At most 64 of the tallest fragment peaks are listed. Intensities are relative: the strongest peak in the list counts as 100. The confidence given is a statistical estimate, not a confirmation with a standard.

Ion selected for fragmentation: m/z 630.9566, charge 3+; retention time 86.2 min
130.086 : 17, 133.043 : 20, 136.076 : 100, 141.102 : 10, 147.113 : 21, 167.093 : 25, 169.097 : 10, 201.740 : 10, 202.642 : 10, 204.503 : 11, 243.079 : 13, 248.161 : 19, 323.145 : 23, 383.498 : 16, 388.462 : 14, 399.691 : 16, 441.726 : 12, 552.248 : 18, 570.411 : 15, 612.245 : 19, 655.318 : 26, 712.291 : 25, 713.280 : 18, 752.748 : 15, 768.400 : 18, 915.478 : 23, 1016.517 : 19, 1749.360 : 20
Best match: [+57.0215]-HQTQC[+57.0215]YTFLDHQQK
Posterior probability: 0.60
Alternative assignments: H[+57.0215]QTQC[+57.0215]YTFLDHQQK (prob. 0.15)
What each peak is (best match):
- 130.086: y1-17
- 133.043: imm. C(cam)
- 136.076: imm. Y
- 147.113: y1
- 167.093: a1
- 323.145: b2
- 552.248: b4
- 655.318: y5
- 712.291: b5
- 768.400: y6
- 915.478: y7
- 1016.517: y8

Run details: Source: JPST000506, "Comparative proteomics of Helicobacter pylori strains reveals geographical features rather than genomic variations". Experimental condition: organism: Helicobacter pylori. Enzymatic digestion was performed using trypsin.